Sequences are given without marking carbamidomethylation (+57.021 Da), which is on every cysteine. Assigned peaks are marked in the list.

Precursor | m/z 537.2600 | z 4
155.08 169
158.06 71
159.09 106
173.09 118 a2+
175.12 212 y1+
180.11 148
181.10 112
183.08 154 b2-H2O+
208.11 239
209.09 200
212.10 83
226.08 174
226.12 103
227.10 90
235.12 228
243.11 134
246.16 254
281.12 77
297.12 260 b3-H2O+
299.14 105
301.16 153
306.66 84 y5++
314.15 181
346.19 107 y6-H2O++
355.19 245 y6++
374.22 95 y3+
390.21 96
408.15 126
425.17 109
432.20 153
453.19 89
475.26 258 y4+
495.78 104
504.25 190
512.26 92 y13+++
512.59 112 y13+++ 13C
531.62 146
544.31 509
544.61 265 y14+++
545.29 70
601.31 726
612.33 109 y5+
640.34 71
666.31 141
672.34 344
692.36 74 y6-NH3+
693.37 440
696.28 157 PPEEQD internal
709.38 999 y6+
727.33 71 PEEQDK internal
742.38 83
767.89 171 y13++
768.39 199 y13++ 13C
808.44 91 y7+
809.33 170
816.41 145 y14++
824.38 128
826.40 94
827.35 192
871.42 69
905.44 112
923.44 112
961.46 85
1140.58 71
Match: EANQ(deam)APPEEQDKVPHTAQR - 55%; else EANQAPPEEQDKVPHTAQR isolated at M+1 - 20%; else EAN(deam)QAPPEEQDKVPHTAQR - 10%
Organism: Homo sapiens
Precursor neutral mass: 2145.011 Da

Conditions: Species sampled: Homo sapiens. Sample conditions: material: colon mucosa biopsy (sigmoid); clinical group: healthy control; method: nanoLC C18, Q Exactive Plus, positive DDA, label-free. The digest was prepared with trypsin. Fragmented by HCD.